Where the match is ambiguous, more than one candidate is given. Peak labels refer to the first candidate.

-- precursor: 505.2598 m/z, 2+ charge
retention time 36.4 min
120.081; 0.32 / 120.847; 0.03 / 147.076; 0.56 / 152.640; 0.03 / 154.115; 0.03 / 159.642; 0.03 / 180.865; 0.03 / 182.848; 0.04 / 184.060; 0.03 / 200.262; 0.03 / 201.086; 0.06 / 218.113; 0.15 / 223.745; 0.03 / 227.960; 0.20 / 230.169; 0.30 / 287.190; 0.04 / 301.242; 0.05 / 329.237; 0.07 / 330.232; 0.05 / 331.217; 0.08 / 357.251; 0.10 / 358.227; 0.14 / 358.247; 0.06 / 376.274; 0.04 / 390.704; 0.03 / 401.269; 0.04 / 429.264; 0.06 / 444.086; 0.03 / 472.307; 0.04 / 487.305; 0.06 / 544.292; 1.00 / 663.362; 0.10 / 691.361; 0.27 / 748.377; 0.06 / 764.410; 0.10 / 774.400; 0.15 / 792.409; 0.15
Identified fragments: y1 (147.076); y2 (218.113); b1 (287.190); b2 (358.227); b3 (429.264); b4 (544.292); b5 (691.361); b6 (792.409); y2-NH3 (201.086); b6-H2O (774.400); a2 (330.232); a3 (401.269); a5 (663.362); a6 (764.410); F immonium (120.081); cleaved tag (230.169)
Possible identities:
1. (+229.16)-GAADFTAQ (firm)
PTMs: a TMT 6/10/11-plex tag on the N-terminus
Precursor mass error: -2.8 ppm
Bond coverage: 7 of 7
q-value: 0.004
Measured neutral mass: 1008.505 Da
Cleavage: one end was not made by the enzyme

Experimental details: The analysed material came from Drosophila melanogaster. Experimental condition: material: embryos; time: 18-24 h after egg laying; extract: anti-HA immunoprecipitation; mixed conditions: BRWD3-HA IP and Oregon-R control IP, 3 replicates each. Proteins were cut into peptides with trypsin. Spectra from Orbitrap Fusion, fragmentation method HCD.